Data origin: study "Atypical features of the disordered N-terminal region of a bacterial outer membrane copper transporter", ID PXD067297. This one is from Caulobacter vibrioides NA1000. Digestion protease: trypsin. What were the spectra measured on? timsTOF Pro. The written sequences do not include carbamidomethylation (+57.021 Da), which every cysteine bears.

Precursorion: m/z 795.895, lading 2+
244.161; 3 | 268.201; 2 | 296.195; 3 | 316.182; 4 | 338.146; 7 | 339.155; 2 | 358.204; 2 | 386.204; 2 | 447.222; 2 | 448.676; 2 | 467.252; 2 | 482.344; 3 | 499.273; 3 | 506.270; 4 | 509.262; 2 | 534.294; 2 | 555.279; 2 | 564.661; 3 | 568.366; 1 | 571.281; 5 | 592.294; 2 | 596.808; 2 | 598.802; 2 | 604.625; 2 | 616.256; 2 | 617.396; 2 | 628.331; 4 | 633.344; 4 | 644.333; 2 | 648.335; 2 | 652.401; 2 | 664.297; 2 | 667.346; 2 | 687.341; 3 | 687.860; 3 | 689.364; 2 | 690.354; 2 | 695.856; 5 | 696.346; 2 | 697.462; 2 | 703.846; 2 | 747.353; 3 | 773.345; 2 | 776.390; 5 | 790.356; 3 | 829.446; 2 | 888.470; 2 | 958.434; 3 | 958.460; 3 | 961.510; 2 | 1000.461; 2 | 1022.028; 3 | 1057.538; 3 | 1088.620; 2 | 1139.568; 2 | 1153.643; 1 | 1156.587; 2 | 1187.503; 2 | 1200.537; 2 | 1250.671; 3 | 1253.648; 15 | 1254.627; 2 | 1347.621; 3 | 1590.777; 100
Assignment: AEHPVVMAMSFFPK
Confidence: 0.99
Formula: C74H111N17O18S2
Matched intensity: 54%
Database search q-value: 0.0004
Precursor neutral mass: 1589.775 Da
Order not fixed by the main ion series: A1-E2, M7-F11, P13-K14
Peak annotations: 958.460 [y8+] | 1057.538 [y9+] | 1156.587 [y10+] | 1253.648 [y11+] | 695.856 [y12++] | 338.146 [b3+] | 633.344 [b6+] | 1200.537 [b11+] | 1347.621 [b12+] | 1139.568 [y10-NH3+] | 687.341 [y12-NH3++] | 1590.777 [p+]